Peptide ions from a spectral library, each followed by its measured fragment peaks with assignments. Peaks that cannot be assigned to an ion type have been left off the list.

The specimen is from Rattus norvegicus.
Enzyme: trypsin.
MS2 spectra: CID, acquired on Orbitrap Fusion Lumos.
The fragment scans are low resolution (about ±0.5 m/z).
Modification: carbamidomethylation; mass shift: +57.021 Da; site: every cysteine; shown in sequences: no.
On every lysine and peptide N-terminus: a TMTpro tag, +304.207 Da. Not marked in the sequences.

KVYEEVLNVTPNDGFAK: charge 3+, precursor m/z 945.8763
451.41	11	y1
522.40	10	y2
526.99	11	y7++
577.51	8	y8++
629.53	10	b5++
678.92	13	b6++
726.55	17	y4
735.35	22	b7++
792.61	50	b8++
842.16	100	b9++
883.81	24	b10-H2O++
892.51	59	b10++
1052.59	67	y7
1053.61	22	y7 iso1
1055.86	13	b13++
1153.65	35	y8
1154.67	15	y8 iso1
1157.94	6	b15++
1193.35	9	b16++
1366.76	7	y10
1452.00	6	b7-H2O
Estimated confidence: 0.99

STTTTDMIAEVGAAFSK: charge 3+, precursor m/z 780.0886
451.38	53	y1
452.33	8	y1 iso1
538.44	41	y2
539.34	7	y2 iso1
578.43	13	b8++
613.92	14	b9++
678.50	23	b10++
685.48	36	y3
686.43	7	y3 iso1
728.08	33	b11++
756.55	40	y4
757.49	8	y4 iso1
791.90	35	b13++
827.58	100	y5
828.43	8	y5 iso1
884.53	10	y6
901.19	53	b15++
944.69	63	b16++
1155.65	6	b8
Estimated confidence: 0.99